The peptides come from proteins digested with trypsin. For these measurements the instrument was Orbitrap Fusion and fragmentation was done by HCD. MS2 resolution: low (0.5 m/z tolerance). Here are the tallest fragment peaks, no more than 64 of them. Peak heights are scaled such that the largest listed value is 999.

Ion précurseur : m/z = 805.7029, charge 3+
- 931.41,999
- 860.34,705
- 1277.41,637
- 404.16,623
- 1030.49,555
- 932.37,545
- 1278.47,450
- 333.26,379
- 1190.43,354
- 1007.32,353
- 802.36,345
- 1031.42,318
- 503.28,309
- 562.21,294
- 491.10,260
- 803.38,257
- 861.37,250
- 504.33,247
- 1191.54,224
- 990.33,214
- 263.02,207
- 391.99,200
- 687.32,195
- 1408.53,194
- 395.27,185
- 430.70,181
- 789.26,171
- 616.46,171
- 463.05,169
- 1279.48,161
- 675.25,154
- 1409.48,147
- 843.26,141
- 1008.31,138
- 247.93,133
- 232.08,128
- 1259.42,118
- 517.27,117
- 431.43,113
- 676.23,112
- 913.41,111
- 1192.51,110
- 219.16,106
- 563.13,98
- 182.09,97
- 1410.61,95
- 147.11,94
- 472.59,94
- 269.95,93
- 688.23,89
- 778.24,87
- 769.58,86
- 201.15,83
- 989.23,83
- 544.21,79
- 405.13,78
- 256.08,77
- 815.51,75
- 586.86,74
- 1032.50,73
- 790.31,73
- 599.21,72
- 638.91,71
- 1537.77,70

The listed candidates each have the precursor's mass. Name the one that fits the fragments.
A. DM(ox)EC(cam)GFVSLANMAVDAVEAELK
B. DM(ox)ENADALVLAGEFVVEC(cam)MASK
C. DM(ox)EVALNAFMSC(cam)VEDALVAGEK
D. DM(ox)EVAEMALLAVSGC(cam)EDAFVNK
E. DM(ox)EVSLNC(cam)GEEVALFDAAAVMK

Answer: C (DM(ox)EVALNAFMSC(cam)VEDALVAGEK).

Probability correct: 99%
Annotation:
147.11  y1
263.02  b2
333.26  y3
391.99  b3
395.27  b7²⁺
404.16  y4
405.13  y4 M+1
430.70  b8²⁺
491.10  b4
503.28  y5
544.21  b5-H2O
562.21  b5
563.13  b5 M+1
586.86  y11-H2O²⁺
599.21  y6-NH3
675.25  b6
687.32  y7
688.23  y7 M+1
778.24  y14²⁺
789.26  b7
790.31  b7 M+1
802.36  y8
843.26  b8-NH3
860.34  b8
861.37  b8 M+1
913.41  y9-H2O
931.41  y9
932.37  y9 M+1
990.33  b9-NH3
1007.32  b9
1008.31  b9 M+1
1030.49  y10
1031.42  y10 M+1
1190.43  y11
1191.54  y11 M+1
1277.41  y12
1278.47  y12 M+1
1408.53  y13
1409.48  y13 M+1
1537.77  y14-H2O